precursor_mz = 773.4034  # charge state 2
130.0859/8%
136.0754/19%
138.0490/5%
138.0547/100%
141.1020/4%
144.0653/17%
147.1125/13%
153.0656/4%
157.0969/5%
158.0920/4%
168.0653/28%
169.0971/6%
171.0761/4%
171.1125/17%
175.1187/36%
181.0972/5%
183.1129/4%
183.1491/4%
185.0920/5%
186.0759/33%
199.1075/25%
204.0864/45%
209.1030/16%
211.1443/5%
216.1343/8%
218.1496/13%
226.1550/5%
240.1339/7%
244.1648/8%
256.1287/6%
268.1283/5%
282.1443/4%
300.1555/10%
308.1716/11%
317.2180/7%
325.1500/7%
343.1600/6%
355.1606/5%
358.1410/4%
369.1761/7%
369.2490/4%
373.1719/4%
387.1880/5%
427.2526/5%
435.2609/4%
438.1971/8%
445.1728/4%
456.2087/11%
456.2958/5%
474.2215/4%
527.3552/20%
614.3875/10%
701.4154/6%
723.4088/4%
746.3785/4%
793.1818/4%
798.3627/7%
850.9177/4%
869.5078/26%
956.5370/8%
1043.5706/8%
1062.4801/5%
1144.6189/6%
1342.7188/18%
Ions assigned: 130.09 is y(1)-17, 138.05 is oxonium HexNAc fragment, 141.10 is int. PA-28, 144.07 is oxonium HexNAc fragment, 147.11 is y(1), 157.10 is int. SP-28, 168.07 is oxonium HexNAc-2H2O, 169.10 is int. PA, 171.11 is a(2), 181.10 is b(2)-18, 183.15 is int. PL-28, 185.09 is int. SP, 186.08 is oxonium HexNAc-H2O, 199.11 is b(2), 204.09 is oxonium HexNAc, 211.14 is int. PL, 218.15 is y(2), 256.13 is int. SPA, 282.14 is b(3)-18, 300.16 is b(3), 317.22 is y(3), 343.16 is int. SSPA, 369.18 is b(4)-18, 373.17 is int. PTSS, 387.19 is b(4), 435.26 is y(9)(2+), 456.21 is b(5)-18, 474.22 is b(5), 527.36 is y(5), 614.39 is y(6), 701.42 is y(7), 798.36 is b(9)-18, 869.51 is y(9), 956.54 is y(10), 1043.57 is y(11), 1144.62 is y(12), 1342.72 is Y0
Candidates:
1) TPTSSPASSPLVAK, carrying O-linked sugar of composition HexNAc1 (+203.079 Da) at an undetermined site, probability 90%
Observed mass: 1544.792 Da

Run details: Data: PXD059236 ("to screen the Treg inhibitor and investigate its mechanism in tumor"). Sample species: Homo sapiens. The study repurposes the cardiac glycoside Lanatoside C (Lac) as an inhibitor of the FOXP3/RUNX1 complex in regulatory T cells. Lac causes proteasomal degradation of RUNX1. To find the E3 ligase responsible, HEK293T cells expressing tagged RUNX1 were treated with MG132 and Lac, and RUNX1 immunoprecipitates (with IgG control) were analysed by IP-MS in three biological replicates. Experimental condition: strain: HEK293T expressing RUNX1-Clu-Myc; genotype: overexpression of RUNX1-Clu-Myc; treatment: MG132 then Lanatoside C; dose: MG132 5 µM; time: MG132 1 h, then Lanatoside C 6 h. enzyme=trypsin. These are HCD spectra acquired on Orbitrap Fusion Lumos.